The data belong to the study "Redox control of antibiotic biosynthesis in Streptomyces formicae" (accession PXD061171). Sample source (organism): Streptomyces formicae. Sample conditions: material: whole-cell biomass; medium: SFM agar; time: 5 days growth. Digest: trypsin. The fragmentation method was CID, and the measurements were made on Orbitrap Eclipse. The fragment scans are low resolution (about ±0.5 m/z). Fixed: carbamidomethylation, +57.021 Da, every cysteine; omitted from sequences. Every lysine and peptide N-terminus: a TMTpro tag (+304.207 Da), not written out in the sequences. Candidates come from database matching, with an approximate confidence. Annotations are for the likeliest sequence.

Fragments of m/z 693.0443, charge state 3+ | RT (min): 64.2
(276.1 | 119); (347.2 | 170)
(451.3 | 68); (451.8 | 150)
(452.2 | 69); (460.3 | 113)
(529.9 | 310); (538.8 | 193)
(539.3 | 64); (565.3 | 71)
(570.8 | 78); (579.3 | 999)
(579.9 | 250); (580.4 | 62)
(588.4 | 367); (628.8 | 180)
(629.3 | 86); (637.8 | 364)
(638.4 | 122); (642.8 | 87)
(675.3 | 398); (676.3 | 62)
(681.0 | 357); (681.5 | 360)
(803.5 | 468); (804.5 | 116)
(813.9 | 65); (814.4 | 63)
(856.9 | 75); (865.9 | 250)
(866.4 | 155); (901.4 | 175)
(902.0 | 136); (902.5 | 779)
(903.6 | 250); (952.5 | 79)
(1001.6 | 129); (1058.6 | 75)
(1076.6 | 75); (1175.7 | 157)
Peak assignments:
mz,ion
276.1,y2
347.2,y3
451.8,y8(2+)
460.3,y4
529.9,b8-18(2+)
538.8,b8(2+)
579.3,b9-18(2+)
588.4,y5 or b9(2+)
628.8,y12-18(2+) or b10-18(2+)
637.8,y12(2+) or b10(2+)
675.3,y6
676.3,y6 13C
803.5,y7 or b5
856.9,b14-18(2+)
865.9,b14(2+)
902.0,b15(2+)
902.5,y8
903.6,y8 13C
952.5,b16(2+)
1001.6,y9
1058.6,b8-18
1076.6,b8
1175.7,b9
Peptide call: VGLDNDGTVVQSQIATR
P(correct): 99%
Modified residues: only the fixed ones; Formula: C81[13C]7H150N24[15N]2O31; Precursor error: -1.2 ppm; Intensity explained: 72%; Cleavages seen: 7 of 16; Protein: Forsythia cell detaching factor protein (KY5_6874c, A0A291QJY9); Position in protein: 413-429; Organism: Streptomyces formicae; Measured neutral mass: 2076.111 Da; Stretches of unproven order: V1-T8, V10-Q11, S12-Q13